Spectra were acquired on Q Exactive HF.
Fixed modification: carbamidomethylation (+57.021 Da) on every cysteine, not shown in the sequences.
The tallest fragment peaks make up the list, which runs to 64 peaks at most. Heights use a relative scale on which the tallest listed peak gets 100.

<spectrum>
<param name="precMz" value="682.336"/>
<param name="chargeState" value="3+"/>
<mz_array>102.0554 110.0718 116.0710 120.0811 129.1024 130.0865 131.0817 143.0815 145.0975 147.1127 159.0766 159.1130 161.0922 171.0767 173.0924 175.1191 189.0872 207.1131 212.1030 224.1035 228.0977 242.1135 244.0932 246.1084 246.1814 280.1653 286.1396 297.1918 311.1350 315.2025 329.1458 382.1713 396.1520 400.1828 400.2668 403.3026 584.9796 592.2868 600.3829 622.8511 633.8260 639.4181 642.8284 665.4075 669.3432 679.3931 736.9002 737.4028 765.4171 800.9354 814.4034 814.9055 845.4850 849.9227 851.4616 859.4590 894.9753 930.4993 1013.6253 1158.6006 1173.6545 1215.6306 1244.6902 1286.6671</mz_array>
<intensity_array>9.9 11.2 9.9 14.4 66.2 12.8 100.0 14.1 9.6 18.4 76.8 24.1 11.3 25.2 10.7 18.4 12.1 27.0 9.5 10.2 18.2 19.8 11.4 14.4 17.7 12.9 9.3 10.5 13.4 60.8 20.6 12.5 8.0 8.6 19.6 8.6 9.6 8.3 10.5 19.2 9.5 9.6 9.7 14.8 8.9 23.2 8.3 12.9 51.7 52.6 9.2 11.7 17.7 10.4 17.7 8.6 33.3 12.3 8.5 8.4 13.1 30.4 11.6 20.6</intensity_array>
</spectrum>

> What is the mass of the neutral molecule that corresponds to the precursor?
2043.986 Da, obtained as 3 × (m/z − 1.00728).

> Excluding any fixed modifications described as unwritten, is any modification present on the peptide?
Yes, as follows: phosphorylation on S17.

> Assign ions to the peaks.
a2+ (131.08); b2+ (159.08); y1-H2O+ (129.10); y3-H3PO4+ (315.20); y15-H3PO4++ (800.94); y14-H3PO4++ (765.42); y17-H3PO4++ (894.98); int ST-H2O (171.08); y12-H3PO4++ (679.39); b4-H2O+ (329.15); y11-H3PO4++ (622.85); y1+ (147.11); b3-H2O+ (228.10); y2+ (246.18); y16-H3PO4++ (851.46); imm(F) (120.08); b3+ (246.11); y10-H3PO4+ (1173.65); y6+ (737.40); y1-NH3+ (130.09); y18-H3PO4++ (930.50); int ST (189.09); y14++ iso1 (814.91); y11-H3PO4+ (1244.69); int AGD (244.09); int ST-CO (161.09); int TA (173.09); y15++ (849.92); int TA-CO (145.10); y6-H3PO4+ (639.42); int GDI (286.14); y14++ (814.40); b5-H2O+ (400.18); y9-H3PO4+ (1013.63); y13-H3PO4++ (736.90); y3-NH3+ (396.15)

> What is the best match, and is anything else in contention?
SASTAGDIACAFRPVKS(+79.97)VK (0.99)

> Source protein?
SLIT-ROBO Rho GTPase-activating protein 2 (SRGAP2, O75044), residues 1011 to 1029.

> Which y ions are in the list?
y1, y2, y6, y14 and y15.

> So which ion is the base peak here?
The ion a2+ accounts for m/z 131.0817: the first 2 residues (SA), charge 1+, minus CO.